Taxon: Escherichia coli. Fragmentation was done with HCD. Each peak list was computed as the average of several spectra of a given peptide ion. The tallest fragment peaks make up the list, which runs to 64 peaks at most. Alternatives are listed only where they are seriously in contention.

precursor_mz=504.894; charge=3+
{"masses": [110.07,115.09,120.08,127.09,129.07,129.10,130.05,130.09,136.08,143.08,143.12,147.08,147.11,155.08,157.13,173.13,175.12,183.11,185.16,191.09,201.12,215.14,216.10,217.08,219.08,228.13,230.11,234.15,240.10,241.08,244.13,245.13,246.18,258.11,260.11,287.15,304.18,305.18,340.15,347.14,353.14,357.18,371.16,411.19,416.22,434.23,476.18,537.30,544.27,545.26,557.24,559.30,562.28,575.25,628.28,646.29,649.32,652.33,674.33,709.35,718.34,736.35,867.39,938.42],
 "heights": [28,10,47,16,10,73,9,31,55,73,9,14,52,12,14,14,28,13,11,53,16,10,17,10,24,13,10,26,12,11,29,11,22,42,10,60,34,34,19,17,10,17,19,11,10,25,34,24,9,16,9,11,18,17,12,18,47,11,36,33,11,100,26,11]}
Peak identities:
| m/z | ion |
|---|---|
| 129.10 | y(1)-H2O |
| 130.09 | y(1)-NH3 |
| 147.11 | y(1) |
| 191.09 | a(2) |
| 219.08 | b(2) |
| 234.15 | y(2) |
| 305.18 | y(3) |
| 347.14 | b(3) |
| 357.18 | internal-QEV |
| 416.22 | y(4)-H2O |
| 434.23 | y(4) |
| 476.18 | b(4) |
| 544.27 | y(5)-H2O |
| 545.26 | y(5)-NH3 |
| 557.24 | b(5)-H2O |
| 562.28 | y(5) |
| 575.25 | b(5) |
| 628.28 | b(6)-H2O |
| 646.29 | b(6) |
| 649.32 | y(6) |
| 718.34 | y(7)-H2O |
| 736.35 | y(7) |
| 867.39 | y(8) |
| 938.42 | y(9) |
Top candidate: SMQEVAMSSQEASK (0.99)
Chemical formula: C59H101N17O25S2
Calculated monoisotopic mass: 1511.6596 Da
Matched intensity: 45%
Backbone bonds with an ion: 12 of 13
Organism: Escherichia coli
Order not fixed by the main ion series: S1-M2